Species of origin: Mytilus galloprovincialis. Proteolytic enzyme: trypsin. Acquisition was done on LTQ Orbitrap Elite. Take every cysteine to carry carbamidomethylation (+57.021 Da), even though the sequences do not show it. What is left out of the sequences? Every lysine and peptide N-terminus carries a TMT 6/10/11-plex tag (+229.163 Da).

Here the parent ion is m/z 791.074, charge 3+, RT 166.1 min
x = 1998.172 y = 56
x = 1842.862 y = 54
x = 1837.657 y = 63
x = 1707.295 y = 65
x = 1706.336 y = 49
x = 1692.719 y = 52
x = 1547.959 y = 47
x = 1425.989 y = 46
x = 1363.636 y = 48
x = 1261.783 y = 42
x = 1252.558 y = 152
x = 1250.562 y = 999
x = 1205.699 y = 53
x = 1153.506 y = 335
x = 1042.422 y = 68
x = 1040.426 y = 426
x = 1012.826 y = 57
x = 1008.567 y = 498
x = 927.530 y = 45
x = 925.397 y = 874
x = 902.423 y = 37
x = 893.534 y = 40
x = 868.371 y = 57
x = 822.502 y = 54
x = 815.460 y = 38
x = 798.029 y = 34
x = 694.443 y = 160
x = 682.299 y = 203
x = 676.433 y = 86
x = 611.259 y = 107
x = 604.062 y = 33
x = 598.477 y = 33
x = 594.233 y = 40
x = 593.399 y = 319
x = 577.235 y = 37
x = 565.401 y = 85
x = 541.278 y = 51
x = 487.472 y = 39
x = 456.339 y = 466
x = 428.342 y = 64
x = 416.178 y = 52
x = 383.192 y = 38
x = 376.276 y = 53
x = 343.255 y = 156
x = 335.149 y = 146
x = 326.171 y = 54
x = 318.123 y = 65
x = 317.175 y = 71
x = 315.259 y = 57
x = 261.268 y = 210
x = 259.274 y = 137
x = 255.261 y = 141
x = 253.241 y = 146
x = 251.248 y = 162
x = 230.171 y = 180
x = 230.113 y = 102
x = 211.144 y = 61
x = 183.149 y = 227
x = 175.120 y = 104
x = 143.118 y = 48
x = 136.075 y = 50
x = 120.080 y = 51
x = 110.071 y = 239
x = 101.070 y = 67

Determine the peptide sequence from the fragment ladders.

The neutral mass is 2370.200 Da for the 3+ precursor at m/z 791.074.

The y series goes from the C-terminus, and its starting value is water plus a proton (19.018):
y1 175.120: +156.102 = R
y2 335.149: +160.029 = C(+57.02)
y4 611.259: +276.110 = possibly E + F (order not shown)
y5 682.299: +71.040 = A
y6 868.371: +186.072 = W
y7 925.397: +57.026 = G
y8 1040.426: +115.029 = D
y9 1153.506: +113.080 = L/I
y10 1250.562: +97.056 = P
y11 1363.636: +113.074 = L/I
From the end of the y ladder to the whole peptide (MH+): 1007.57 = an open gap

For the b series, read from the N-terminus and start from a proton (1.007):
b1 343.255: +342.248 = L/I with the terminal +229.16
b2 456.339: +113.084 = L/I
b3 593.399: +137.060 = H
b4 694.443: +101.044 = T
b5 822.502: +128.059 = Q
b6 893.534: +71.032 = A
b7 1008.567: +115.033 = D

Combined: LLHTQADLPLDGWA[276.110]CR. These steps give only the mass of each gap. L stands for leucine or isoleucine, which have the same mass.

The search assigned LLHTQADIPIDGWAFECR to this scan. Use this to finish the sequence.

276.110: FE, 276.111 by calculation
Total: 2370.199 Da calculated, 2370.200 Da from the precursor.

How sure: 99%
Fragment assignments: Q immonium (101.070), H immonium (110.071), F immonium (120.080), y1 (175.120), internal-IP-CO (183.149), internal-IP (211.144), internal-TQ (230.113), whole tag (230.171), a1 (315.259), y2-NH3 (318.123), internal-DIP (326.171), y2 (335.149), b1 (343.255), internal-PIDG (383.192), internal-TQAD (416.178), a2 (428.342), b2 (456.339), a3 (565.401), b3 (593.399), y4-NH3 (594.233), y4 (611.259), b4-H2O (676.433), y5 (682.299), b4 (694.443), b5 (822.502), y6 (868.371), b6 (893.534), y7 (925.397), b7 (1008.567), y8 (1040.426), y9 (1153.506), y10 (1250.562), y11 (1363.636)